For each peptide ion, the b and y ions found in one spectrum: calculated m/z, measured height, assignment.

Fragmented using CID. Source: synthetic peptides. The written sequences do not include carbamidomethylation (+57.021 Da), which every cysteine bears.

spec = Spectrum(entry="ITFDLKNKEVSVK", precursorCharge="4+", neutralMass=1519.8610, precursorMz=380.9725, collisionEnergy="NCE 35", MZ=[215.139, 348.885, 363.869, 432.282, 436.250, 458.926, 466.282, 469.933, 477.234, 522.824, 580.338], int=[60, 979, 20, 10, 490, 20, 10, 999, 130, 20, 70], label=["b(2)", "y(9)(3+)", "b(9)(3+)", "y(4)", "y(11)(3+)", "b(12)(3+)", "y(8)(2+)", "y(12)(3+)", "b(4)", "y(9)(2+)", "y(10)(2+)"])

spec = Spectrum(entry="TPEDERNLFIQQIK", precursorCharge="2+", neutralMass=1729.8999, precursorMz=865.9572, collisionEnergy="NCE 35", MZ=[260.197, 388.255, 443.177, 516.314, 572.220, 580.351, 608.304, 629.398, 644.872, 672.333, 702.386, 728.321, 736.362, 766.907, 776.466, 792.904, 815.433, 889.551, 955.448, 1003.594, 1102.516, 1159.695, 1215.600, 1288.737, 1343.659, 1471.718, 1584.802], int=[37, 37, 111, 185, 222, 37, 74, 259, 999, 222, 296, 74, 370, 185, 259, 148, 111, 74, 259, 111, 592, 111, 814, 259, 407, 222, 148], label=["y(2)", "y(3)", "b(4)", "y(4)", "b(5)", "y(9)(2+)", "b(10)(2+)", "y(5)", "y(10)(2+)", "b(11)(2+)", "y(11)(2+)", "b(6)", "b(12)(2+)", "y(12)(2+)", "y(6)", "b(13)(2+)", "y(13)(2+)", "y(7)", "b(8)", "y(8)", "b(9)", "y(9)", "b(10)", "y(10)", "b(11)", "b(12)", "b(13)"])

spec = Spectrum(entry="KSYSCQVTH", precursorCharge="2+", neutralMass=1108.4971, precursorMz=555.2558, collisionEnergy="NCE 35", MZ=[156.077, 216.134, 242.629, 257.124, 313.634, 356.193, 377.663, 379.198, 427.197, 447.692, 466.230, 477.721, 484.251, 491.208, 626.260, 644.282, 731.314, 754.319, 853.387, 894.377, 954.435, 981.409], int=[54, 18, 36, 200, 36, 73, 127, 91, 73, 182, 272, 309, 145, 218, 73, 182, 381, 418, 418, 454, 999, 944], label=["y(1)", "b(2)", "y(4)(2+)", "y(2)", "b(5)(2+)", "y(3)", "b(6)(2+)", "b(3)", "b(7)(2+)", "y(7)(2+)", "b(4)", "b(8)(2+)", "y(4)", "y(8)(2+)", "b(5)", "y(5)", "y(6)", "b(6)", "b(7)", "y(7)", "b(8)", "y(8)"])

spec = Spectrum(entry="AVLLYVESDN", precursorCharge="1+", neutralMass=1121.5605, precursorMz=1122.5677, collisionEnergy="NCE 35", MZ=[397.281, 464.162, 560.344, 563.231, 659.413, 726.294, 788.455, 839.378, 875.487, 952.462, 990.514], int=[40, 30, 370, 130, 709, 190, 739, 140, 390, 170, 999], label=["b(4)", "y(4)", "b(5)", "y(5)", "b(6)", "y(6)", "b(7)", "y(7)", "b(8)", "y(8)", "b(9)"])

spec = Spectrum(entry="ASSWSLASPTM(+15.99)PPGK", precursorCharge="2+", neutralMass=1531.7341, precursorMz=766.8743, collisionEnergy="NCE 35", MZ=[301.187, 398.240, 415.707, 432.188, 519.220, 545.275, 551.284, 632.304, 644.324, 646.323, 687.840, 703.341, 731.356, 743.376, 790.373, 830.408, 887.426, 901.445, 988.473, 1014.529, 1101.561, 1135.509, 1232.562], int=[30, 649, 10, 20, 20, 90, 20, 140, 60, 50, 70, 220, 20, 999, 190, 959, 20, 599, 40, 130, 130, 719, 20], label=["y(3)", "y(4)", "y(8)(2+)", "b(4)", "b(5)", "y(5)", "y(11)(2+)", "b(6)", "y(12)(2+)", "y(6)", "y(13)(2+)", "b(7)", "y(14)(2+)", "y(7)", "b(8)", "y(8)", "b(9)", "y(9)", "b(10)", "y(10)", "y(11)", "b(11)", "b(12)"])

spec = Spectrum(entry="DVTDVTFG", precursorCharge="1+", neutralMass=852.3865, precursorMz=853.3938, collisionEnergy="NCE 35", MZ=[316.150, 431.177, 530.246, 538.251, 631.293, 639.298, 778.362], int=[49, 147, 524, 16, 753, 82, 999], label=["b(3)", "b(4)", "b(5)", "y(5)", "b(6)", "y(6)", "b(7)"])

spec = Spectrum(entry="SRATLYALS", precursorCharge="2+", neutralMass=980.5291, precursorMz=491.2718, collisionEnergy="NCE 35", MZ=[219.134, 290.171, 382.208, 416.225, 438.751, 453.234, 529.309, 692.373, 763.410, 876.494], int=[30, 10, 80, 40, 999, 30, 30, 50, 180, 40], label=["y(2)", "y(3)", "b(7)(2+)", "b(4)", "b(8)(2+)", "y(4)", "b(5)", "b(6)", "b(7)", "b(8)"])

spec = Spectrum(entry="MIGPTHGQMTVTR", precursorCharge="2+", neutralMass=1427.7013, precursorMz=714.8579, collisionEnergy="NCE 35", MZ=[245.132, 276.167, 375.235, 399.206, 411.700, 465.235, 476.283, 515.759, 527.744, 564.285, 592.796, 607.323, 637.313, 649.338, 694.334, 735.382, 792.403, 822.393, 929.462, 953.433, 1030.510, 1054.481, 1127.563, 1153.549, 1184.584, 1254.597], int=[20, 20, 20, 20, 30, 130, 60, 40, 20, 160, 999, 60, 100, 150, 40, 50, 350, 20, 130, 20, 30, 30, 40, 30, 100, 40], label=["b(2)", "y(2)", "y(3)", "b(4)", "b(8)(2+)", "y(8)(2+)", "y(4)", "y(9)(2+)", "b(10)(2+)", "y(10)(2+)", "y(11)(2+)", "y(5)", "b(6)", "y(12)(2+)", "b(7)", "y(6)", "y(7)", "b(8)", "y(8)", "b(9)", "y(9)", "b(10)", "y(10)", "b(11)", "y(11)", "b(12)"])

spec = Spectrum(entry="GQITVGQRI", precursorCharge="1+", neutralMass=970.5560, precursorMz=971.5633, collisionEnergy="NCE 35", MZ=[473.283, 499.287, 572.352, 673.399, 786.483, 840.469], int=[166, 83, 166, 250, 83, 999], label=["y(4)", "b(5)", "y(5)", "y(6)", "y(7)", "b(8)"])

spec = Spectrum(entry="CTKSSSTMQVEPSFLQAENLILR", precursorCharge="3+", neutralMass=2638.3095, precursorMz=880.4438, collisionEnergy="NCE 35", MZ=[288.203, 390.181, 401.287, 414.751, 442.186, 477.213, 478.780, 506.215, 514.371, 535.322, 555.750, 564.245, 608.856, 620.271, 628.414, 651.277, 652.372, 668.797, 700.898, 712.313, 752.324, 757.457, 765.420, 785.847, 814.954, 828.494, 842.389, 883.365, 906.419, 941.937, 944.503, 956.552, 995.027, 1006.459, 1011.423, 1063.480, 1069.636, 1110.492, 1120.022, 1125.575, 1176.564, 1189.623, 1216.705, 1233.106, 1239.534, 1240.147, 1303.737, 1400.790, 1529.832, 1683.772], int=[80, 20, 110, 20, 30, 20, 30, 180, 70, 30, 190, 30, 20, 230, 150, 50, 40, 30, 999, 60, 80, 230, 200, 150, 90, 330, 230, 10, 100, 80, 30, 360, 30, 110, 110, 90, 160, 200, 70, 20, 270, 30, 50, 220, 400, 250, 50, 420, 80, 10], label=["y(2)", "b(3)", "y(3)", "y(7)(2+)", "b(8)(2+)", "b(4)", "y(8)(2+)", "b(9)(2+)", "y(4)", "y(9)(2+)", "b(10)(2+)", "b(5)", "y(10)(2+)", "b(11)(2+)", "y(5)", "b(6)", "y(11)(2+)", "b(12)(2+)", "y(12)(2+)", "b(13)(2+)", "b(7)", "y(6)", "y(13)(2+)", "b(14)(2+)", "y(14)(2+)", "y(7)", "b(15)(2+)", "b(8)", "b(16)(2+)", "b(17)(2+)", "y(16)(2+)", "y(8)", "y(17)(2+)", "b(18)(2+)", "b(9)", "b(19)(2+)", "y(9)", "b(10)", "b(20)(2+)", "y(20)(2+)", "b(21)(2+)", "y(21)(2+)", "y(10)", "b(22)(2+)", "b(11)", "y(22)(2+)", "y(11)", "y(12)", "y(13)", "b(15)"])

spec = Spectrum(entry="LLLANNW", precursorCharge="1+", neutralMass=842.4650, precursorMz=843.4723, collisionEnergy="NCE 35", MZ=[319.140, 340.259, 411.297, 433.183, 504.220, 525.340, 617.304, 639.382, 730.388], int=[159, 79, 95, 349, 476, 428, 999, 967, 63], label=["y(2)", "b(3)", "b(4)", "y(3)", "y(4)", "b(5)", "y(5)", "b(6)", "y(6)"])

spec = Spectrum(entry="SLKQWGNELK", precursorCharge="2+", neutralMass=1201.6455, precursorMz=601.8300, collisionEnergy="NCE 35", MZ=[201.123, 260.197, 329.218, 389.239, 437.725, 457.277, 472.235, 501.772, 503.282, 528.777, 558.314, 560.304, 643.356, 700.378, 746.383, 814.421, 874.442, 943.463, 1002.537, 1056.547], int=[30, 160, 50, 30, 40, 280, 30, 999, 50, 30, 100, 310, 100, 20, 669, 20, 599, 150, 180, 90], label=["b(2)", "y(2)", "b(3)", "y(3)", "y(7)(2+)", "b(4)", "b(8)(2+)", "y(8)(2+)", "y(4)", "b(9)(2+)", "y(9)(2+)", "y(5)", "b(5)", "b(6)", "y(6)", "b(7)", "y(7)", "b(8)", "y(8)", "b(9)"])